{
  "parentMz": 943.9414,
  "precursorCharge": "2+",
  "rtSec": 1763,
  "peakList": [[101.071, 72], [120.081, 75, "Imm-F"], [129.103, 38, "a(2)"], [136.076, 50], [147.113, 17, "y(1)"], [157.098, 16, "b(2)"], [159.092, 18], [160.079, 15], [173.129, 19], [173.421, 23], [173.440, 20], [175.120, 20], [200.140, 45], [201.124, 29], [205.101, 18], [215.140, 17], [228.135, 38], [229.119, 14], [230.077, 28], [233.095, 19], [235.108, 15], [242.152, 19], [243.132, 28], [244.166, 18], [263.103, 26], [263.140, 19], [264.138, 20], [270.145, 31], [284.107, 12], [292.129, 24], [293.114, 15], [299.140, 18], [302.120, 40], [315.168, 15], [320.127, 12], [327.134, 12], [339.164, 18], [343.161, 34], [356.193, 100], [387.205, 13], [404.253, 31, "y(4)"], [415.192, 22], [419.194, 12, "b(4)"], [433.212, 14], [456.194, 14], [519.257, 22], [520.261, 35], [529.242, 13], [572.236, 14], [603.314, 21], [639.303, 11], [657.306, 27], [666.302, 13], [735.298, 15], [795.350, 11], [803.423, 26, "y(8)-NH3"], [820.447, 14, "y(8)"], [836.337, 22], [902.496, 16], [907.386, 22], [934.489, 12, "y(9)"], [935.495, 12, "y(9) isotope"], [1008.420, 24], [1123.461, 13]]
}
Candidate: GVFDFSGNENSETVSGIK, probability 90%
PTMs: none
Formula: C81H123N21O31
Theoretical neutral mass: 1885.8694 Da
Share of listed intensity explained: 17%
Backbone bonds with an ion: 6 of 17

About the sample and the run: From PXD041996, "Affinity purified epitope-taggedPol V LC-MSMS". In terms of species, the sample is from Arabidopsis thaliana. Enzymatic digestion was performed using trypsin. Note that the data were acquired on Q Exactive with HCD fragmentation.